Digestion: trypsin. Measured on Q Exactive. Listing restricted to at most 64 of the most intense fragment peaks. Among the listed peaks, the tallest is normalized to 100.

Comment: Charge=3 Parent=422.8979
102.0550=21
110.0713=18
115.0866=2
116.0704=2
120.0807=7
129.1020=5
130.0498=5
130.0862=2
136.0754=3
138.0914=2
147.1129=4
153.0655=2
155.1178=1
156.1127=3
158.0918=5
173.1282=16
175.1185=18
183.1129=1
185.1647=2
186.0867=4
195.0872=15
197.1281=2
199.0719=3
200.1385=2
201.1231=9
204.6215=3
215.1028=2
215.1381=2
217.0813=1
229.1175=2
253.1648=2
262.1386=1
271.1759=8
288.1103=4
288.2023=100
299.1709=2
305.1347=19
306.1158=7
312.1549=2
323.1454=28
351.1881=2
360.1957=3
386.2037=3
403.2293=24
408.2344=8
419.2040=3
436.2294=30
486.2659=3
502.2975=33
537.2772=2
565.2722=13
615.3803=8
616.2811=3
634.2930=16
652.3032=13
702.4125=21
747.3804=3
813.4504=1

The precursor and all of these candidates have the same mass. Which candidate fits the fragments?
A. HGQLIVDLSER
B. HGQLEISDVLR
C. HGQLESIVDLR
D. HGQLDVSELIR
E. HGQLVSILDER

C
Matched b and y ions by option: 4 for A, 8 for B, 11 for C, 5 for D and 4 for E.

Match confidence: 0.99
Assignments:
- 175.1185: y1
- 288.2023: y2
- 403.2293: y3
- 502.2975: y4
- 615.3803: y5
- 702.4125: y6
- 195.0872: b2
- 323.1454: b3
- 436.2294: b4
- 565.2722: b5
- 652.3032: b6
- 158.0918: y1-NH3
- 271.1759: y2-NH3
- 386.2037: y3-NH3
- 813.4504: y7-H2O
- 305.1347: b3-H2O
- 306.1158: b3-NH3
- 419.2040: b4-NH3
- 634.2930: b6-H2O
- 747.3804: b7-H2O
- 408.2344: a4
- 537.2772: a5
- 173.1282: SI-CO internal
- 183.1129: SI-H2O internal
- 186.0867: GQ internal
- 199.0719: ES-H2O internal
- 201.1231: SI internal
- 215.1028: VD internal
- 217.0813: ES internal
- 229.1175: DL internal
- 299.1709: GQL internal
- 102.0550: imm(E)
- 110.0713: imm(H)